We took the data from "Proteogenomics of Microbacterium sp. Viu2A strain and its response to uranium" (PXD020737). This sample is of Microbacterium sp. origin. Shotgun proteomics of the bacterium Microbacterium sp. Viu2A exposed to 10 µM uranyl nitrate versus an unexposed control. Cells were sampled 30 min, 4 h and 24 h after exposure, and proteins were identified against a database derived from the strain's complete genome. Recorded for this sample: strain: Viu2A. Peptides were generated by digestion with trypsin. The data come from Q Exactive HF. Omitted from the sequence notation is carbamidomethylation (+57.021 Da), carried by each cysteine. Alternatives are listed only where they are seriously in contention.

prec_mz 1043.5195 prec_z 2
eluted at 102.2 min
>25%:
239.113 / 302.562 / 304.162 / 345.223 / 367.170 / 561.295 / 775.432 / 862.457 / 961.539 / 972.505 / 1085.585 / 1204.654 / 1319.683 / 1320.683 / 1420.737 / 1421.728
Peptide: LSSSSGFTDSGVVSTITDLGR
Match confidence: 0.90
Precursor error: +0.9 ppm
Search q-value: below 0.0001
Matched peaks: y3 = 345.223, y5 = 561.295, y7 = 775.432, y8 = 862.457, y9 = 961.539, y12 = 1204.654, y13 = 1319.683, y13 M+1 = 1320.683, y14 = 1420.737